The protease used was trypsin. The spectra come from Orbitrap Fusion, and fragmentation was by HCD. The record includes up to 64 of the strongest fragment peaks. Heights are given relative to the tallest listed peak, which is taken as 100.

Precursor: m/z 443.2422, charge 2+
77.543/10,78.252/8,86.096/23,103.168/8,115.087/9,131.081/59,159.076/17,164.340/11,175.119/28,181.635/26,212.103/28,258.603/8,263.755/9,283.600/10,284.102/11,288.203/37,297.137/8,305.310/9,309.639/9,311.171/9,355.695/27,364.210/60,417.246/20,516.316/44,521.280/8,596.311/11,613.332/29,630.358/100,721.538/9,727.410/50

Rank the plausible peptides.
SAPNVELR
Est. probability: 0.99

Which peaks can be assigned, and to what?
86.10,immonium L/I
131.08,a2
159.08,b2
175.12,y1
212.10,int. PN
288.20,y2
311.17,int. PNV
355.70,y6-NH3 2+
364.21,y6 2+
417.25,y3
516.32,y4
613.33,y5-NH3
630.36,y5
727.41,y6